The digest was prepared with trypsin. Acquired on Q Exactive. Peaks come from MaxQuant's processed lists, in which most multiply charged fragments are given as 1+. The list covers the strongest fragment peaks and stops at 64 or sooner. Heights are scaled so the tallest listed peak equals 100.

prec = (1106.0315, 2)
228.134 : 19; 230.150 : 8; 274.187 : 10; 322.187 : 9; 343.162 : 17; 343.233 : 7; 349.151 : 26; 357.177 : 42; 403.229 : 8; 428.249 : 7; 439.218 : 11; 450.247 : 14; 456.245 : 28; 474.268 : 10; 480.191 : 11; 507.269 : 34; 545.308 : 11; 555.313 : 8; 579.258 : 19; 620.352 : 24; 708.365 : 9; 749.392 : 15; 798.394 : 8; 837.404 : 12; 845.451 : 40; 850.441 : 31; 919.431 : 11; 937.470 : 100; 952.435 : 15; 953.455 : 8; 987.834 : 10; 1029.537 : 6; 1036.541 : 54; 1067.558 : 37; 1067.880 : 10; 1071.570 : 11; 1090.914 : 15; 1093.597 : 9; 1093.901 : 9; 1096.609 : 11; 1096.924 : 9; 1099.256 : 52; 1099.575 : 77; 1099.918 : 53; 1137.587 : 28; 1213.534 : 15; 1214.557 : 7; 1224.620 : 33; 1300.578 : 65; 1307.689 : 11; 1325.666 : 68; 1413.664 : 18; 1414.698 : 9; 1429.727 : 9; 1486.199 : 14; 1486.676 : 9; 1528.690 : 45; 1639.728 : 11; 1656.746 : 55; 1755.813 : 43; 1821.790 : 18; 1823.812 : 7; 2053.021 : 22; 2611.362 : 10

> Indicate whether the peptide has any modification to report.
No reportable modification.

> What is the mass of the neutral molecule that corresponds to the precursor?
Computed: 2210.048 Da. Method: (m/z − 1.00728) × 2.

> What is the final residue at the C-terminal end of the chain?
That is arginine (R).

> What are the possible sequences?
LNEVVQDLSNFDEYAAEVR - very high, 99%

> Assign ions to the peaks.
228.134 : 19 [b2]; 230.150 : 8 [unassigned]; 274.187 : 10 [y2]; 322.187 : 9 [unassigned]; 343.162 : 17 [internal NEV]; 343.233 : 7 [unassigned]; 349.151 : 26 [internal SNF]; 357.177 : 42 [b3]; 403.229 : 8 [y3]; 428.249 : 7 [a4]; 439.218 : 11 [b4-NH3]; 450.247 : 14 [unassigned]; 456.245 : 28 [b4]; 474.268 : 10 [y4]; 480.191 : 11 [unassigned]; 507.269 : 34 [unassigned]; 545.308 : 11 [y5]; 555.313 : 8 [b5]; 579.258 : 19 [unassigned]; 620.352 : 24 [unassigned]; 708.365 : 9 [y6]; 749.392 : 15 [unassigned]; 798.394 : 8 [b7]; 837.404 : 12 [y7]; 845.451 : 40 [unassigned]; 850.441 : 31 [unassigned]; 919.431 : 11 [y16-NH3++]; 937.470 : 100 [unassigned]; 952.435 : 15 [y8]; 953.455 : 8 [unassigned]; 987.834 : 10 [unassigned]; 1029.537 : 6 [unassigned]; 1036.541 : 54 [unassigned]; 1067.558 : 37 [unassigned]; 1067.880 : 10 [unassigned]; 1071.570 : 11 [unassigned]; 1090.914 : 15 [unassigned]; 1093.597 : 9 [unassigned]; 1093.901 : 9 [unassigned]; 1096.609 : 11 [unassigned]; 1096.924 : 9 [unassigned]; 1099.256 : 52 [unassigned]; 1099.575 : 77 [unassigned]; 1099.918 : 53 [unassigned]; 1137.587 : 28 [unassigned]; 1213.534 : 15 [unassigned]; 1214.557 : 7 [unassigned]; 1224.620 : 33 [unassigned]; 1300.578 : 65 [y11]; 1307.689 : 11 [unassigned]; 1325.666 : 68 [unassigned]; 1413.664 : 18 [y12]; 1414.698 : 9 [unassigned]; 1429.727 : 9 [unassigned]; 1486.199 : 14 [unassigned]; 1486.676 : 9 [b13-NH3]; 1528.690 : 45 [y13]; 1639.728 : 11 [y14-NH3]; 1656.746 : 55 [y14]; 1755.813 : 43 [y15]; 1821.790 : 18 [unassigned]; 1823.812 : 7 [unassigned]; 2053.021 : 22 [unassigned]; 2611.362 : 10 [unassigned]

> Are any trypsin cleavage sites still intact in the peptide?
The peptide contains none.

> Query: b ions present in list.
b2, b3, b4, b5 and b7.